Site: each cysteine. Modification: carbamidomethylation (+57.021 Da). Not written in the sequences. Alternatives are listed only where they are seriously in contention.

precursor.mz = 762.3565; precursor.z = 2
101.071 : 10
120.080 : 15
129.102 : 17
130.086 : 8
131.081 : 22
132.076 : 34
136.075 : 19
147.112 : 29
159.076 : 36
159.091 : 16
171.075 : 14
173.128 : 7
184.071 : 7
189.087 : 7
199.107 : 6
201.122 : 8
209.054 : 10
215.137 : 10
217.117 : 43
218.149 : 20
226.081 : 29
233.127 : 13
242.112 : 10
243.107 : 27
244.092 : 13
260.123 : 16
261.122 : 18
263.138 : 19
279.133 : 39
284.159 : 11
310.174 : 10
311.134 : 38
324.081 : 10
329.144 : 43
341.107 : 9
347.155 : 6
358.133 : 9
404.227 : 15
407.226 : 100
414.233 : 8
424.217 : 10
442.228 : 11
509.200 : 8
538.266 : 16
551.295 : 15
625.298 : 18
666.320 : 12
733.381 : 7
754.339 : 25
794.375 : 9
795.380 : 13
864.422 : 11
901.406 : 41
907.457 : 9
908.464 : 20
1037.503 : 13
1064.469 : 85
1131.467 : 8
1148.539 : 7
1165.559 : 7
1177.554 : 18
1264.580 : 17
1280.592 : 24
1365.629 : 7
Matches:
#1 SATSIYFESMPYK [confident, 99%]
Formula: C70H102N14O22S; Calculated monoisotopic mass: 1522.7014 Da; Precursor error: -1.9 ppm; Share of listed intensity explained: 53%; Backbone bonds with an ion: 11 of 12; Protein: Serine hydroxymethyltransferase (LOC116294984, A0A6P8HQA2); Residues: 154-166; Observed mass: 1522.698 Da; Peptide ends: one end was not made by the enzyme; Order not fixed by the main ion series: S1-A2
Explained peaks: 407.226 (y3) | 1064.469 (y8) | 329.144 (b4-18) | 901.406 (y7) | 159.076 (b2) | 147.112 (y1) | 754.339 (y6) | 131.081 (a2) | 136.075 (imm Y) | 1177.554 (y9) | 261.122 (int PY) | 625.298 (y5) | 129.102 (y1-18) | 1264.580 (y10) | 260.123 (b3) | 538.266 (y4) | 120.080 (imm F) | 171.075 (int TS-18) | 233.127 (int PY-28) | 442.228 (b5-18) | 242.112 (b3-18) | 310.174 (y2) | 130.086 (y1-17) | 201.122 (int SI) | 173.128 (int SI-28) | 1365.629 (y11) | 189.087 (int TS) | 347.155 (b4)

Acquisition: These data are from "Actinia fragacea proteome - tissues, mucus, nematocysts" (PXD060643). The sample under study is from Actinia fragacea. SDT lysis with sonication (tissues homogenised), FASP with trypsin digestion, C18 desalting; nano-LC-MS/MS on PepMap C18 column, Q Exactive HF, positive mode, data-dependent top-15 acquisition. Sample conditions: extract: SDT buffer protein extract, trypsin digest. Proteolysis: trypsin. Instrument | Q Exactive HF.